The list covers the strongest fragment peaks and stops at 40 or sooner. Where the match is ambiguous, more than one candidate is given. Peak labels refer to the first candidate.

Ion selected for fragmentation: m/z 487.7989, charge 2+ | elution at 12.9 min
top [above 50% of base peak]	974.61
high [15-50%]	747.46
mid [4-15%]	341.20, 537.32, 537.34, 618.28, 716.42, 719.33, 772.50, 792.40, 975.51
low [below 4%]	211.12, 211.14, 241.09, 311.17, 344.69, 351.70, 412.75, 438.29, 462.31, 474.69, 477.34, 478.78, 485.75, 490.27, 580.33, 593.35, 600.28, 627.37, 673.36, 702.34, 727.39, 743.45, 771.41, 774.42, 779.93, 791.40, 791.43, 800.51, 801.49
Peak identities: y7 at 747.46, y5 at 537.32, precursor-H2O^2 at 478.78, b4 at 438.29, b4-NH3^2 at 211.14
Sequence: ARPLPPPAR - highly likely
Molecular formula: C44H75N15O10 | Theoretical neutral mass: 973.5821 Da | Error: +1.1 ppm | Backbone bonds with an ion: 2 of 8 | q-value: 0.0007 | Residues the ladder does not order: A1-R2, P3-L4, P5-R9

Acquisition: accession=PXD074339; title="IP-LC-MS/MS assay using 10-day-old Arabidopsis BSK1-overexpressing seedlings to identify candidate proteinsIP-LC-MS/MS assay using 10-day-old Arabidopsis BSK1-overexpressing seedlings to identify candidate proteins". The sample was taken from Arabidopsis thaliana. The protease used was trypsin. Run on timsTOF Pro, fragmented with CID.